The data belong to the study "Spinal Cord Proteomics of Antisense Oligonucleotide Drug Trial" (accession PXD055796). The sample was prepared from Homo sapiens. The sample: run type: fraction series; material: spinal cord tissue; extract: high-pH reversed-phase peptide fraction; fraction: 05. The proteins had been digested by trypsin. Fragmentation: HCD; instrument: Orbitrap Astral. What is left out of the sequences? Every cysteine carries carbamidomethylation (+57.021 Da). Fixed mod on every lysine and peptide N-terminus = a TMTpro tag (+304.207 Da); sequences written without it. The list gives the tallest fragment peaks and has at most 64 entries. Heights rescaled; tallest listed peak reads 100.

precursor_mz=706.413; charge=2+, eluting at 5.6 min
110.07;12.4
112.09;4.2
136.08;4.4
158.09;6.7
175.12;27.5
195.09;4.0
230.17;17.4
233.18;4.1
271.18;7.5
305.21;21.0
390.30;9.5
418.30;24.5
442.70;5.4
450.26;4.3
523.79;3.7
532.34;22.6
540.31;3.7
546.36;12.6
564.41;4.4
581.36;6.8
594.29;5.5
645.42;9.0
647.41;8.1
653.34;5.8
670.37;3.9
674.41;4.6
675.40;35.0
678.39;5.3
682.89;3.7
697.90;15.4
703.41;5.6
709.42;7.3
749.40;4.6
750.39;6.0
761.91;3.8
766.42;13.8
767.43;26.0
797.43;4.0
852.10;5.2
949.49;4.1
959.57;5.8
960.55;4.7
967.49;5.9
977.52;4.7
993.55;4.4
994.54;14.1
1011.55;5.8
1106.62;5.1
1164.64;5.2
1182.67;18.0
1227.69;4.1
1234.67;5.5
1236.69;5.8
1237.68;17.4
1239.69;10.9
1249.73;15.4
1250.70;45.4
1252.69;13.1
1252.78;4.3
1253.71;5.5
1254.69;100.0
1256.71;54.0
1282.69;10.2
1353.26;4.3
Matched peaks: 175.12 y_1, 703.41 y_6, 994.54 y_8, 418.30 b_1, 581.36 b_2, 709.42 b_3, 1011.55 b_6, 158.09 y_1-NH3, 271.18 y_2-NH3, 977.52 y_8-NH3, 993.55 b_6-H2O, 1106.62 b_7-H2O, 390.30 a_1, 697.90 parent-NH3++, 112.09 R-NH3 immonium, 136.08 Y immonium, 305.21 intact tag
Sequence: LYQSNTILR
ID confidence: 0.98
Monoisotopic mass: 1410.8156 Da; Species: Homo sapiens; Measured neutral mass: 1410.811 Da; Peptide ends: one end was not made by the enzyme; Residues whose order the peaks leave open: S4-T6